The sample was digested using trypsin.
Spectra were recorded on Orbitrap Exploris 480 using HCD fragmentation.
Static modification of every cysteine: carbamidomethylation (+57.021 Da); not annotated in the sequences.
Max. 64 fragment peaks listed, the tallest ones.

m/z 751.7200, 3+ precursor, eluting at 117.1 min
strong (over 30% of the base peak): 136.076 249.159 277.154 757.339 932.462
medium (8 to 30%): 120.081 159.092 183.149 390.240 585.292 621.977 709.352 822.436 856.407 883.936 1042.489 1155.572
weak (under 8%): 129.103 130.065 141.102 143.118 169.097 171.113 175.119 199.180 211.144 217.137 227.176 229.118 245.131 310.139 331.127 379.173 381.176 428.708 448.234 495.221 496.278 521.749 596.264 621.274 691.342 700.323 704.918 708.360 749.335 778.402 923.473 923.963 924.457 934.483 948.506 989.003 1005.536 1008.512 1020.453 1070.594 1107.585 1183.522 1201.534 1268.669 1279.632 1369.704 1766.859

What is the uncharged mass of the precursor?
It is 2252.138 Da, since (m/z − 1.00728) × 3 gives that value.

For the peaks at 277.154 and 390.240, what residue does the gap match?
That is a gap of 113.086, so it matches leucine or isoleucine (L/I) (residue mass 113.084).

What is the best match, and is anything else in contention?
IYLPPDANTLLWVGDHCLR, secure, 99%

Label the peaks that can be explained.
{"imm(Y)": 136.08, "imm(W)": 159.09, "y1": 175.12, "LL-CO internal": 199.18, "LL internal": 227.18, "a2": 249.16, "b2": 277.15, "PPD internal": 310.14, "y6++": 379.17, "PPDA internal": 381.18, "b3": 390.24, "y7++": 428.71, "y3": 448.23, "PPDAN internal": 495.22, "y8++": 521.75, "y4": 585.29, "PPDANT internal": 596.26, "y16+++": 621.98, "y5": 700.32, "y6": 757.34, "y7": 856.41, "y15++": 883.94, "y16++": 932.46, "y17++": 989.00, "y8": 1042.49, "y9": 1155.57, "y11": 1369.70, "y15": 1766.86}
Probably mixed in: LPVTAVVDQFYGDVQAM[+15.9949]GGNR, charge 3, m/z 751.70; its peaks: b2 211.14, y6 621.27, y7 749.34, y10 1020.45, b10 1070.59, y11 1183.52